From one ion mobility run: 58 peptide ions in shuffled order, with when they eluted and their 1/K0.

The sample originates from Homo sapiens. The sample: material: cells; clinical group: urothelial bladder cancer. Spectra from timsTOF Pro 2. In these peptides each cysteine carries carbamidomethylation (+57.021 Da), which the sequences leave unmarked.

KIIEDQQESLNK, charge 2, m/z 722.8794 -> 1/K0 0.954, RT 10.0 min
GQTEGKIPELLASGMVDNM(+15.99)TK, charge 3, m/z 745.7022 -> 1/K0 0.988, RT 29.5 min
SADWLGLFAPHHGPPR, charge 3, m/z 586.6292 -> 1/K0 0.880, RT 33.5 min
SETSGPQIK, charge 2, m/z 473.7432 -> 1/K0 0.761, RT 7.8 min
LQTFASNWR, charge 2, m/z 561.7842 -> 1/K0 0.857, RT 24.1 min
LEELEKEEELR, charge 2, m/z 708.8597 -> 1/K0 0.993, RT 16.1 min
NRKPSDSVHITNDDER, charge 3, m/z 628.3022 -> 1/K0 0.798, RT 7.2 min
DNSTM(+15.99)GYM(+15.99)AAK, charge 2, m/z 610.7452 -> 1/K0 0.849, RT 7.0 min
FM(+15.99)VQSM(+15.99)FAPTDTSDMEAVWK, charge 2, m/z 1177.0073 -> 1/K0 1.234, RT 35.4 min
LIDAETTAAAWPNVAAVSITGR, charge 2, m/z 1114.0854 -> 1/K0 1.214, RT 37.8 min
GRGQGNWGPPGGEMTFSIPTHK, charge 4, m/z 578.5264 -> 1/K0 0.841, RT 26.7 min
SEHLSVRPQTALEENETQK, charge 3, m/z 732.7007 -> 1/K0 0.877, RT 14.4 min
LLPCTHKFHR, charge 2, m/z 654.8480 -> 1/K0 0.988, RT 12.2 min
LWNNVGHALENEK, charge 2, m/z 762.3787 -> 1/K0 1.040, RT 20.5 min
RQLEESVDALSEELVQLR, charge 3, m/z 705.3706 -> 1/K0 0.968, RT 37.3 min
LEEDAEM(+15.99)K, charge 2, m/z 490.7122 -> 1/K0 0.781, RT 5.6 min
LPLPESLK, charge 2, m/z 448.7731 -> 1/K0 0.767, RT 26.3 min
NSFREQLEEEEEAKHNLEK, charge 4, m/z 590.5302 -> 1/K0 0.797, RT 17.8 min
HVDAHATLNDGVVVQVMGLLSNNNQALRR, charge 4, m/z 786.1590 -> 1/K0 1.045, RT 39.7 min
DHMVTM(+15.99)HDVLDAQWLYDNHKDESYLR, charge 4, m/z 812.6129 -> 1/K0 0.967, RT 32.4 min
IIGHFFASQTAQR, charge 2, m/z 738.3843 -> 1/K0 0.990, RT 20.7 min
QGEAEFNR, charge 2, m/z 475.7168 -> 1/K0 0.795, RT 8.6 min
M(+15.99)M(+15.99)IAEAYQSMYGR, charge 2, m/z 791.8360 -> 1/K0 0.990, RT 22.1 min
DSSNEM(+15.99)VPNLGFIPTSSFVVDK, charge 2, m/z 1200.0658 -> 1/K0 1.224, RT 40.2 min
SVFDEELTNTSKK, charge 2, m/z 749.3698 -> 1/K0 1.000, RT 19.2 min
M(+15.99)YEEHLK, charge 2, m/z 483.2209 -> 1/K0 0.795, RT 7.1 min
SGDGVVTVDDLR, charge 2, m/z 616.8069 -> 1/K0 0.891, RT 22.0 min
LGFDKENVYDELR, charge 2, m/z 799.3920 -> 1/K0 1.011, RT 26.6 min
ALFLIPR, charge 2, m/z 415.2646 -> 1/K0 0.775, RT 32.8 min
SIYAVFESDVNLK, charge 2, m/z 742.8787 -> 1/K0 1.039, RT 35.8 min
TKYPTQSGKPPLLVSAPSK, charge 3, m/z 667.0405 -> 1/K0 0.837, RT 17.4 min
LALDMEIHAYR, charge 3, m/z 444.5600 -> 1/K0 0.758, RT 26.9 min
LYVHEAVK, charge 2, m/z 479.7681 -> 1/K0 0.827, RT 9.9 min
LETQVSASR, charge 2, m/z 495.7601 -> 1/K0 0.805, RT 8.8 min
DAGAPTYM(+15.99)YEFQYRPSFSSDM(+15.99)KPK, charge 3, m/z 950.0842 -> 1/K0 1.012, RT 25.5 min
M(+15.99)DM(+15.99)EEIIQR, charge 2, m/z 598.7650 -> 1/K0 0.869, RT 13.2 min
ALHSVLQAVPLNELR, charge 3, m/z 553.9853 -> 1/K0 0.785, RT 32.2 min
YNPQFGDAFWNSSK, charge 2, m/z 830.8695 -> 1/K0 1.016, RT 31.6 min
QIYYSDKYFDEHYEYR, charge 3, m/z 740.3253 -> 1/K0 0.938, RT 23.3 min
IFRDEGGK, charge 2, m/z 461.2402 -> 1/K0 0.786, RT 6.0 min
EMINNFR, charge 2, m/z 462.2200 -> 1/K0 0.793, RT 17.2 min
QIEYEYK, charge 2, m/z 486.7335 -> 1/K0 0.810, RT 13.6 min
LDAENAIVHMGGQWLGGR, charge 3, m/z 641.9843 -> 1/K0 0.870, RT 35.6 min
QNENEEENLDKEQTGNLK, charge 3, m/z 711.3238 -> 1/K0 0.909, RT 11.3 min
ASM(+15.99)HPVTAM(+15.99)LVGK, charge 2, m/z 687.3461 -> 1/K0 0.965, RT 12.4 min
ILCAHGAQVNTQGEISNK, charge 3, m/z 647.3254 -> 1/K0 0.921, RT 39.4 min
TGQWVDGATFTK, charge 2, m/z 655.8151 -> 1/K0 0.921, RT 23.4 min
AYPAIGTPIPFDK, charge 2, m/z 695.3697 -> 1/K0 0.948, RT 32.6 min
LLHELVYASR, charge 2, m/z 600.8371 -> 1/K0 0.904, RT 20.0 min
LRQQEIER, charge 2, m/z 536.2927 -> 1/K0 0.842, RT 6.6 min
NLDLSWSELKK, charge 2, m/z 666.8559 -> 1/K0 0.960, RT 27.9 min
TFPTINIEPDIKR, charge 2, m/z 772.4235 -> 1/K0 1.026, RT 29.1 min
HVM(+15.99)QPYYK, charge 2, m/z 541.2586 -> 1/K0 0.816, RT 8.2 min
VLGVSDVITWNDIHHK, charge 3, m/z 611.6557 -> 1/K0 0.844, RT 29.4 min
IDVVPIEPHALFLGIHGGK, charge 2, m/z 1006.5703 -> 1/K0 1.162, RT 34.9 min
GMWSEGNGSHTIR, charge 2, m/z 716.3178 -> 1/K0 1.012, RT 13.9 min
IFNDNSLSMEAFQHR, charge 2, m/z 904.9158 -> 1/K0 1.098, RT 28.2 min
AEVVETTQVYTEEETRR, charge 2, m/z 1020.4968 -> 1/K0 1.184, RT 17.4 min